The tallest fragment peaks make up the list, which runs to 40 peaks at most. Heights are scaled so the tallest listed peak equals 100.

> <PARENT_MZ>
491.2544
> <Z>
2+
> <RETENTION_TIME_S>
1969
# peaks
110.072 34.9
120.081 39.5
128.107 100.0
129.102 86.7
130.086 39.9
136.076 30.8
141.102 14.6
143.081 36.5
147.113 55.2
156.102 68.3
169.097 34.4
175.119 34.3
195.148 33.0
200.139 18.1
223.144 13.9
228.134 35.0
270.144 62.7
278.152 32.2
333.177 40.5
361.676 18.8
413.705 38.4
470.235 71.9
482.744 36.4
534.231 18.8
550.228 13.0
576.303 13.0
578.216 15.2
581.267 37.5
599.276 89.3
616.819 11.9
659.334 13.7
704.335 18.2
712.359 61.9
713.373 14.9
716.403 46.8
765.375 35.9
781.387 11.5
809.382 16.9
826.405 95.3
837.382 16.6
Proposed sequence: (+42.01)-LNIEHGEK
Posterior probability: 99%
Chemical formula: C42H68N12O15 | Explained intensity: 66% | Protein: WD repeat-containing protein 53 (WDR53, Q7Z5U6) | Position in protein: 319-326
Interpreted peaks: 110.072 is immonium H, 128.107 is a1, 129.102 is y1-H2O, 130.086 is y1-NH3, 147.113 is y1, 156.102 is b1, 200.139 is internal-NI-CO, 228.134 is internal-NI, 270.144 is b2, 333.177 is y3, 413.705 is y7++, 470.235 is y4, 482.744 is parent-NH3++, 581.267 is y5-H2O, 599.276 is y5, 712.359 is y6, 809.382 is y7-NH3, 826.405 is y7

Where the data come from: Sample organism: Homo sapiens. For digestion, trypsin was used. Fragmentation technique: HCD.